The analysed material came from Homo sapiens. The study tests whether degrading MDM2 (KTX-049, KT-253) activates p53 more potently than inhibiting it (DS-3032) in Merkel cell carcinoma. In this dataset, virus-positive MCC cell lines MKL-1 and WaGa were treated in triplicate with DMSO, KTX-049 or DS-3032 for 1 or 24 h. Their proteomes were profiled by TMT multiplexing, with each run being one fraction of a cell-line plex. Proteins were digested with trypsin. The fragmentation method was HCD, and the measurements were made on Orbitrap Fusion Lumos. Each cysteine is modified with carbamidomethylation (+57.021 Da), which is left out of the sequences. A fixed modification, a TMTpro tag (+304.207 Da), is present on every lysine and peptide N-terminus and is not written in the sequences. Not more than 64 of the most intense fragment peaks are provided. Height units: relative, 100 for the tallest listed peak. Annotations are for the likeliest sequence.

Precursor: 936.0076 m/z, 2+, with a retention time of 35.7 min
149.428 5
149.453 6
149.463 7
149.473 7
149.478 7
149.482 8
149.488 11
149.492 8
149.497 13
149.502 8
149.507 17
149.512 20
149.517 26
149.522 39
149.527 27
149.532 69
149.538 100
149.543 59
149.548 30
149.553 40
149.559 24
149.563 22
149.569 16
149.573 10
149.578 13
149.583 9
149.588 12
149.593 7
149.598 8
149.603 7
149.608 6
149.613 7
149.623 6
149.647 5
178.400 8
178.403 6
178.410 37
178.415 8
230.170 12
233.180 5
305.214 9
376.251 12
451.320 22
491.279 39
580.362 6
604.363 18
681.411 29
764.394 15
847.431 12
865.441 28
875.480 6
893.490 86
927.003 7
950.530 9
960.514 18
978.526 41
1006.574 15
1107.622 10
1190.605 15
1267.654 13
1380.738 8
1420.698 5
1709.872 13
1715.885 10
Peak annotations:
cleaved tag 305.214
b1 376.251
y1 451.320
b2 491.279
y2 580.362
b3 604.363
y3 681.411
b4 764.394
b5-H2O 847.431
b5 865.441
y5-H2O 875.480
y5 893.490
parent-H2O²⁺ 927.003
a6 950.530
b6-H2O 960.514
b6 978.526
y6 1006.574
y7 1107.622
b8 1190.605
y8 1267.654
y9 1380.738
b10 1420.698
Leading candidate: ADICTLPDTEK 99%
Mods: only the fixed ones
Precursor error: +0.2 ppm
Matched intensity: 36%
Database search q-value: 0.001
Taxon: Bos taurus
Measured neutral mass: 1870.001 Da
Cleavage: one end was not made by the enzyme